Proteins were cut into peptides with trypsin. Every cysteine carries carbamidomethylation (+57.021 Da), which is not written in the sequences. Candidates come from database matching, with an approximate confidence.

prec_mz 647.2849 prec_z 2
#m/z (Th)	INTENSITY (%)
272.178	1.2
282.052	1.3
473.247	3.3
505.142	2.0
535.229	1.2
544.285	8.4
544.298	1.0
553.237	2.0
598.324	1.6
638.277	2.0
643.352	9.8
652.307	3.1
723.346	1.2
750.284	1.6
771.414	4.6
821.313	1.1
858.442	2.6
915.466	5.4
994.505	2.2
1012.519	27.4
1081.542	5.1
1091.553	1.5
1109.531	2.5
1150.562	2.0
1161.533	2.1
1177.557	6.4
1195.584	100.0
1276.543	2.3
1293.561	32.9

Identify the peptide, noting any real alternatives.
1) NS[Phospho]PGSQVASNPR (99%)

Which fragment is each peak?
precursor	1293.561
y10	1012.519
y6	643.352
y5	544.285
y9	915.466
y11-H3PO4	1081.542
y7	771.414
y4	473.247
b7-H3PO4	652.307
y8	858.442
y10-H2O	994.505
b6-H3PO4	553.237
b5-H2O	505.142
precursor-H2O++	638.277
b7	750.284
b2	282.052
b8-H3PO4	723.346
b8	821.313

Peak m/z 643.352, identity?
m/z 643.352, ion y6, the last 6 residues (VASNPR), charge 1+.

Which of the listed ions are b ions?
b2, b7 and b8.

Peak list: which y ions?
y4, y5, y6, y7, y8, y9 and y10.